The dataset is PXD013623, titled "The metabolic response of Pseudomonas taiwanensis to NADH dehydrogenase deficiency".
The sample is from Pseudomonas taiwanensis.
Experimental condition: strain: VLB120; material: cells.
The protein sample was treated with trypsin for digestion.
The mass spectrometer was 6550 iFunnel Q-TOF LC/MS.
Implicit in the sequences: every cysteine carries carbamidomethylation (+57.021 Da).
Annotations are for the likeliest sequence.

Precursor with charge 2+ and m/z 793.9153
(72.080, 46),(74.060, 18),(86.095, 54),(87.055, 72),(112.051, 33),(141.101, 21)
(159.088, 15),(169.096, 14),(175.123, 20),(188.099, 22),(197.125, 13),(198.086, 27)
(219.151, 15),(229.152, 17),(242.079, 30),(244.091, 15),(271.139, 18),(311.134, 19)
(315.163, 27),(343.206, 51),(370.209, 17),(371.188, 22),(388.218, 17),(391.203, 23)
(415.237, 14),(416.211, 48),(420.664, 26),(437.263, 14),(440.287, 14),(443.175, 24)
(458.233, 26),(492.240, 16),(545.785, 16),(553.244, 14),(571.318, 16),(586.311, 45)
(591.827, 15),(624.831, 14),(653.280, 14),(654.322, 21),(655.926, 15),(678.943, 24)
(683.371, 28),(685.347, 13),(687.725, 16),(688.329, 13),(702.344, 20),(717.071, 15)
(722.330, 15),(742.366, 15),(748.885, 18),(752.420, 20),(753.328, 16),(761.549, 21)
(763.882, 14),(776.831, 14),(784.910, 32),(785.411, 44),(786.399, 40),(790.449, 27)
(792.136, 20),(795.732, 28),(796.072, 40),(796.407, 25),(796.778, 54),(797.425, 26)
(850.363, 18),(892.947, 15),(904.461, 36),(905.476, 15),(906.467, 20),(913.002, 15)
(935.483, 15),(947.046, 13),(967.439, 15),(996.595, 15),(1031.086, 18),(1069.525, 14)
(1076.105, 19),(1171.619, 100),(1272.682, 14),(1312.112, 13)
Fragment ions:
72.08 → immonium V
74.06 → immonium T
86.10 → immonium L/I
87.06 → immonium N
159.09 → immonium W
315.16 → b3
343.21 → y3
388.22 → a4
416.21 → b4
458.23 → y4
571.32 → y5
586.31 → y10++
683.37 → b7
685.35 → y12-NH3++
784.91 → p-H2O++
785.41 → p-NH3++
904.46 → y7
1171.62 → y10
1272.68 → y11
Candidate: LSNTPAVFWLDPAR (prob. 0.90)
Mods: none
Chemical formula: C74H111N19O20
Matched intensity: 36%
Cleavages seen: 6 of 13
Measured neutral mass: 1585.816 Da